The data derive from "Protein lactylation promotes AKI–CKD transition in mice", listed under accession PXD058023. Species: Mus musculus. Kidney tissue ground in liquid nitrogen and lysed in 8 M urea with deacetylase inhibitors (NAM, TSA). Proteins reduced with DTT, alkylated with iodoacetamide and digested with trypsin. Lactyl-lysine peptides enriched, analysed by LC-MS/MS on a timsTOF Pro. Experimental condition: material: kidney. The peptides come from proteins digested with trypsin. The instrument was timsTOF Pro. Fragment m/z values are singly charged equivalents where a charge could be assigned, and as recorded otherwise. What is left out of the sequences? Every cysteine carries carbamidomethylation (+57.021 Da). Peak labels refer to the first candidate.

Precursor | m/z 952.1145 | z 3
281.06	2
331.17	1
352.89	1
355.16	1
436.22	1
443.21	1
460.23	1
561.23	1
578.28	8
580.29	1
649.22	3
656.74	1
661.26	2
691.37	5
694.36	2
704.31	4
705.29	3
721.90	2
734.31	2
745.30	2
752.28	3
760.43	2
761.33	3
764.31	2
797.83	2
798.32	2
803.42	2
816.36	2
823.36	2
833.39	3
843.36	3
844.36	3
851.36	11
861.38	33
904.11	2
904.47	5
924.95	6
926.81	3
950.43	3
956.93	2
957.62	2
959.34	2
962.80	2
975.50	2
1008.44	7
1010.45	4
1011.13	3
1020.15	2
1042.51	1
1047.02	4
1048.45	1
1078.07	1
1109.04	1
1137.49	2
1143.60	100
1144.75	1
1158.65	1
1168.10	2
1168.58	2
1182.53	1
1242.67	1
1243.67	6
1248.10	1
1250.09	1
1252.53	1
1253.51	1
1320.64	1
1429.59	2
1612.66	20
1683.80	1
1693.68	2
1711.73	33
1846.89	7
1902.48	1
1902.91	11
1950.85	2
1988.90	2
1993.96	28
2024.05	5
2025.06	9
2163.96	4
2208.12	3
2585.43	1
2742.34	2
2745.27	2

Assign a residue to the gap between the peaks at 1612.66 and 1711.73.
The interval measures 99.07 and matches valine (V), residue mass 99.07.

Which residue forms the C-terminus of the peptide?
Lysine, symbol K.

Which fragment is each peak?
m/z 578.28: y5
m/z 691.37: y6 +L
m/z 904.47: y8 +NV
m/z 975.50: y9 +A
m/z 1143.60: y11 +PA
m/z 1242.67: y12 +V
m/z 721.90: y13++ +K[Lactyl]
m/z 1846.89: y16 +EDC
m/z 1993.96: y17 +F
m/z 1047.02: y18++ +V
m/z 1248.10: y21++ +CEL
m/z 649.22: b6
m/z 861.38: b8 +LV
m/z 1008.44: b9 +F
m/z 1137.49: b10 +E
m/z 1252.53: b11 +D
m/z 1612.66: b13 +CK[Lactyl]
m/z 1711.73: b14 +V
m/z 1950.85: b17 +PAA
m/z 2163.96: b19 +NV
m/z 1182.53: b21++ +LS
m/z 843.36: b8-H2O
m/z 844.36: b8-NH3
m/z 797.83: b13-H2O++
m/z 798.32: b13-NH3++
m/z 833.39: a8

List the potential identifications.
GSNTCELVFEDCK[Lactyl]VPAANVLSQESK (0.90)

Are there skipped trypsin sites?
No missed sites.

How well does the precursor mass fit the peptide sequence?
The theoretical m/z is 952.1126, which gives an error of +2.0 ppm.

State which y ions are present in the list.
y5, y6, y8, y9, y11, y12, y13, y16, y17, y18 and y21.